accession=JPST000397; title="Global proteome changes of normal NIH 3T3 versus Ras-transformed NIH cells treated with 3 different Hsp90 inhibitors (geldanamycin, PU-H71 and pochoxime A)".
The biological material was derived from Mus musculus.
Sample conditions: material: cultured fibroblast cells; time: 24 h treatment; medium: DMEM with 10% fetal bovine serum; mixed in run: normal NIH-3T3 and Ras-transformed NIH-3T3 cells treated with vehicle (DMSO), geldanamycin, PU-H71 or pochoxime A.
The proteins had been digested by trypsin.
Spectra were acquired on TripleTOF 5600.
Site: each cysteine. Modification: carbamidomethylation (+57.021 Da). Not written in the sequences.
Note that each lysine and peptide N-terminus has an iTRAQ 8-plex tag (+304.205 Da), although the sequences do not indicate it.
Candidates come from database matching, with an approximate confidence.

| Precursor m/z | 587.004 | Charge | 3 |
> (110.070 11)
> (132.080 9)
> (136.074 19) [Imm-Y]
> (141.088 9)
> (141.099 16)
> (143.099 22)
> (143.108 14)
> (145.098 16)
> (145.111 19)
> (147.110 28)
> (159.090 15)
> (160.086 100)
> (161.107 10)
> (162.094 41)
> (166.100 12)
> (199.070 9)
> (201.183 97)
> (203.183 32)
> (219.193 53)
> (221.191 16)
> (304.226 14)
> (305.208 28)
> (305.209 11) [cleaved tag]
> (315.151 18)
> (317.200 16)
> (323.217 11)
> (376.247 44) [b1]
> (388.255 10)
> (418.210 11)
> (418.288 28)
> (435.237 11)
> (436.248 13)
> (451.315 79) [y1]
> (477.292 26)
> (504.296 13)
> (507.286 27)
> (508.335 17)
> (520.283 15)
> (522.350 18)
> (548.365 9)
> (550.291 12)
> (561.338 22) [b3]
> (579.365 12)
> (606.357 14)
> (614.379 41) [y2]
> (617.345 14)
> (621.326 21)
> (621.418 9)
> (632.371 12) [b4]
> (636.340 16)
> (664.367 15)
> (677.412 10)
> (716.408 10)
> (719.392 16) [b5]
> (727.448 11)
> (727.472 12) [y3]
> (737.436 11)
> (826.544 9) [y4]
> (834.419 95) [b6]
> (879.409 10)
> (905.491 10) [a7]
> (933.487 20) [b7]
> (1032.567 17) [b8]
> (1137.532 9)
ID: AQGASDVVLYK
Estimated probability: 0.90
Mods: only the fixed ones
Elemental formula: C65[13C]14H131N19[15N]2O23
Calculated monoisotopic mass: 1758.0137 Da
Explained intensity: 29%
Organism: Mus musculus